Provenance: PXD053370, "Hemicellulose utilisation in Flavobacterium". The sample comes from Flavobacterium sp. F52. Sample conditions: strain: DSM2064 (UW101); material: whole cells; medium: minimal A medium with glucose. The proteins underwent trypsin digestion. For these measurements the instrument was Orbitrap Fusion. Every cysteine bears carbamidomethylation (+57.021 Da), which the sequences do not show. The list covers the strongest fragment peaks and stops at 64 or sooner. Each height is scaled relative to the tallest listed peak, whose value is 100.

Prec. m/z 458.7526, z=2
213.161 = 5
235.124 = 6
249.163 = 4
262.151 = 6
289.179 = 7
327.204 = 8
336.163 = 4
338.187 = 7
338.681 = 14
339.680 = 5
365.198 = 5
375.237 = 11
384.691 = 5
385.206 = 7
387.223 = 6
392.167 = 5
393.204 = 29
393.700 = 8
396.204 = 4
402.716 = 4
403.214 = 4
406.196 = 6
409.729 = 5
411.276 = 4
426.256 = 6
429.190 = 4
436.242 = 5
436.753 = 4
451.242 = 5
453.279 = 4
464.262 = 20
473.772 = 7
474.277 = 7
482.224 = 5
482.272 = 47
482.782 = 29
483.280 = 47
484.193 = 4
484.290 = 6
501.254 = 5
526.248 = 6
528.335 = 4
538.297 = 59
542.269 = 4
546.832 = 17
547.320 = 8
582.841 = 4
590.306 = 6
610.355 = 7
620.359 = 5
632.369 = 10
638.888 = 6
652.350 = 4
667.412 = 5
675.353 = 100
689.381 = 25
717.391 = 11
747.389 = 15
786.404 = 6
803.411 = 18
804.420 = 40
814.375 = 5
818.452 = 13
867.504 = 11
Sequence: IQHYISR
Match confidence: confident, 98%
Modifications: none
Chemical formula: C41H65N13O11
Calculated monoisotopic mass: 915.4926 Da
Error: -2.2 ppm
Precursor neutral mass: 915.491 Da
Stretches of unproven order: S6-R7
Marked peaks:
262.151 → y2
375.237 → y3
538.297 → y4
675.353 → y5
338.187 → y5++
803.411 → y6
542.269 → b4
393.204 → y6-H2O++
393.700 → y6-NH3++
429.190 → internal-QHY